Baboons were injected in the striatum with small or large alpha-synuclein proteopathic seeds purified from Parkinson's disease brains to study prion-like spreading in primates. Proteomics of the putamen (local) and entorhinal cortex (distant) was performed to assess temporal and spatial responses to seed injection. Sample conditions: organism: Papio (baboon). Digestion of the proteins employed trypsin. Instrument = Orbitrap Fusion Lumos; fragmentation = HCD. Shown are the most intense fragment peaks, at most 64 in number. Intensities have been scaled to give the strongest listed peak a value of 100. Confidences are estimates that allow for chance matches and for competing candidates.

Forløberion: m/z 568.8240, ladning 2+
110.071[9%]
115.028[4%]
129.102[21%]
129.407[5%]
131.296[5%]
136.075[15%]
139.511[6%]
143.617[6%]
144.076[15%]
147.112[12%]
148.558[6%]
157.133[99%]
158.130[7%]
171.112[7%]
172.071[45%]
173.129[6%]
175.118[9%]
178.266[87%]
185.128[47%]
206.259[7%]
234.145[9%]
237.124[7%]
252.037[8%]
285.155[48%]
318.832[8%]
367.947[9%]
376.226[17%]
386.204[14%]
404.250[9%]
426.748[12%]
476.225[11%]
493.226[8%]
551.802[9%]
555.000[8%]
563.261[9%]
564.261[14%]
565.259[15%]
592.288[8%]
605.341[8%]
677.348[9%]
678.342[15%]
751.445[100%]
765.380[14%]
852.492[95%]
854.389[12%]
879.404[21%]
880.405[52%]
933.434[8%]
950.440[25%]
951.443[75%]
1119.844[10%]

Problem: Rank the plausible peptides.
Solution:
- NGITPLHVASK (near certain, 99%)

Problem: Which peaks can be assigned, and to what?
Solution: y1 at 147.112 | y2 at 234.145 | y4 at 404.250 | y7 at 751.445 | y7^2+ at 376.226 | y8 at 852.492 | y8^2+ at 426.748 | b2 at 172.071 | b3 at 285.155 | b4 at 386.204 | y1-H2O at 129.102 | a2 at 144.076 | internal PLHVAS at 605.341 | Imm-H at 110.071

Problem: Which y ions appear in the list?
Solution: y1, y2, y4, y7 and y8.

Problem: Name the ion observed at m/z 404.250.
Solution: It is y4 at m/z 404.250: the last 4 residues (VASK), charge 1+.